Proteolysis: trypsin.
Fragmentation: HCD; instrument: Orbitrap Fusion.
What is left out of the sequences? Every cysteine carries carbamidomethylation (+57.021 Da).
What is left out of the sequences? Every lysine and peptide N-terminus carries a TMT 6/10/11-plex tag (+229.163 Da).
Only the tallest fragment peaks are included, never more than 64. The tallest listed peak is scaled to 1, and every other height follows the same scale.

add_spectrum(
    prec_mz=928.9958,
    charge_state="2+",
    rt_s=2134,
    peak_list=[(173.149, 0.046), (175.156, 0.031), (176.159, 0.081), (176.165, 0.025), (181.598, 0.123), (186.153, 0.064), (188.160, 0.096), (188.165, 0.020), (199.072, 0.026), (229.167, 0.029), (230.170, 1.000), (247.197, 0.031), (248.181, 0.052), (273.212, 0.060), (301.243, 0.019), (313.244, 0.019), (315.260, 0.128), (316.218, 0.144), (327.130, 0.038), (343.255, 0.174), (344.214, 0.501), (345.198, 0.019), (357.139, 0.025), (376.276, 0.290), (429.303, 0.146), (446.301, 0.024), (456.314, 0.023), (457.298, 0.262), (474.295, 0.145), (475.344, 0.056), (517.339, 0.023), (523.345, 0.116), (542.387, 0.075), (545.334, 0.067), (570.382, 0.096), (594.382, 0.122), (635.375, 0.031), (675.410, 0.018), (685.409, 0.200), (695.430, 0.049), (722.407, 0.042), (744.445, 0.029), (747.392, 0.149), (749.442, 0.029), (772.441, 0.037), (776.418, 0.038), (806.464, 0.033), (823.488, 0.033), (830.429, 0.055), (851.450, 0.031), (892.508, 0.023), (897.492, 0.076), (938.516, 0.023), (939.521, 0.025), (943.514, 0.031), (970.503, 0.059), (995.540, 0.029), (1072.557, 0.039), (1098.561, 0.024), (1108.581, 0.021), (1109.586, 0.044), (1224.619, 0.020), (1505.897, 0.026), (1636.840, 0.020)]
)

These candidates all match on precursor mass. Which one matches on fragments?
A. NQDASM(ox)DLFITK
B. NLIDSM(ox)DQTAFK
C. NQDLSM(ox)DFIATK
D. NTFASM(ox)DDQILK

Which one? B, NLIDSM(ox)DQTAFK.

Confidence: 99%
Fragment assignments:
cleaved tag 230.170
a1+ 316.218
b1+ 344.214
y1+ 376.276
a2+ 429.303
b2+ 457.298
y2+ 523.345
a3+ 542.387
b3+ 570.382
y3+ 594.382
b4+ 685.409
y4+ 695.430
a5+ 744.445
b5+ 772.441
y5-NH3+ 806.464
y5+ 823.488
y6+ 938.516
y6+ isotope 939.521
b7-CH4SO+ 970.503
b8-CH4SO+ 1098.561
y8-CH4SO+ 1108.581
Likely also present: LMASDM(ox)IESCVK (2+), giving b2+ 474.295, y2+ 475.344, b3+ 545.334, y3+ 635.375, y4+ 722.407, b5+ 747.392, y5+ 851.450